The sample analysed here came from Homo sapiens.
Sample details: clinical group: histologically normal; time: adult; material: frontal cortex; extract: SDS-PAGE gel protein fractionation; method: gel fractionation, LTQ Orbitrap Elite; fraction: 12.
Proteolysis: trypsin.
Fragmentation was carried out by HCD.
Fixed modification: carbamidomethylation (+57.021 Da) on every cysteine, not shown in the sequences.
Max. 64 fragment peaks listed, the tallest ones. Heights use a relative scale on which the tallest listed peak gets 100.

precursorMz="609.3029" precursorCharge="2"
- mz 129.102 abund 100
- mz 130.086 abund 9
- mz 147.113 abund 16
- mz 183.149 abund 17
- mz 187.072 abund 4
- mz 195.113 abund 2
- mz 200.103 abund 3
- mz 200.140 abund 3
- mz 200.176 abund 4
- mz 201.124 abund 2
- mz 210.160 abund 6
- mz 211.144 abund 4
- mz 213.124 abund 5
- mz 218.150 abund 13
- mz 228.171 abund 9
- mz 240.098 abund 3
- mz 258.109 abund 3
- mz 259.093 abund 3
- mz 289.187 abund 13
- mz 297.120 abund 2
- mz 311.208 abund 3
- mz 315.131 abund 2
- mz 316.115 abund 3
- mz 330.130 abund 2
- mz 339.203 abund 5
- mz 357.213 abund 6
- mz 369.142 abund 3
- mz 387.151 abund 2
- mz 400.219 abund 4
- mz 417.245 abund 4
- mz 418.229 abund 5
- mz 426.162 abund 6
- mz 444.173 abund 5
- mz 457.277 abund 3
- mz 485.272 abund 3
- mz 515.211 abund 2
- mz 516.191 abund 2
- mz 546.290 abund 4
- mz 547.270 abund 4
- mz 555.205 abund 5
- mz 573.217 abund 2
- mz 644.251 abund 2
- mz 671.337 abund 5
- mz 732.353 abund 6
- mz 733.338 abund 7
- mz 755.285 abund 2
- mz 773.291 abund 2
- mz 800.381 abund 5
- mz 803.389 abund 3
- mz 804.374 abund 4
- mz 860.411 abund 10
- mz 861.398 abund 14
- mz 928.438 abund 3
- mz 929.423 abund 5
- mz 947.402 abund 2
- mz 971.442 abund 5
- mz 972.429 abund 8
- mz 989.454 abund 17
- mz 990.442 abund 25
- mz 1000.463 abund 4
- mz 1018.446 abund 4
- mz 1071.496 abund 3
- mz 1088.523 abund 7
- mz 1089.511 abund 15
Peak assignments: 147.113 -> y(1) +K; 218.150 -> y(2) +A; 289.187 -> y(3) +A; 418.229 -> y(4) +Q[+0.9840]; 547.270 -> y(5) +E; 733.338 -> y(7) +GE; 804.374 -> y(8) +A; 861.398 -> y(9) +G; 990.442 -> y(10) +E; 1089.511 -> y(11) +V; 228.171 -> b(2) +KV; 357.213 -> b(3) +E; 485.272 -> b(5) +GA; 671.337 -> b(7) +GE; 800.381 -> b(8) +E; 929.423 -> b(9) +Q[+0.9840]; 1000.463 -> b(10) +A; 1071.496 -> b(11) +A; 129.102 -> y(1)-H2O; 130.086 -> y(1)-NH3; 200.140 -> y(2)-H2O; 201.124 -> y(2)-NH3; 400.219 -> y(4)-H2O; 972.429 -> y(10)-H2O; 210.160 -> b(2)-H2O; 211.144 -> b(2)-NH3; 339.203 -> b(3)-H2O; 200.176 -> a(2); 457.277 -> a(5); 187.072 -> int EG; 240.098 -> int EGA-H2O; 258.109 -> int EGA; 259.093 -> int EE; 315.131 -> int EGAG; 316.115 -> int GEE; 330.130 -> int EQ[+0.9840]A; 387.151 -> int AGEE
Best candidate: KVEGAGEEQ[+0.9840]AAK, 0.99
Mods: deamidation on Q9 | Mass error: -1.9 ppm | Explained intensity: 72% | Cleavages seen: 10 of 11 | Protein match: Neurofilament light polypeptide (NEFL, P07196) | Protein's organism: Homo sapiens | Residues whose order the peaks leave open: G6-E7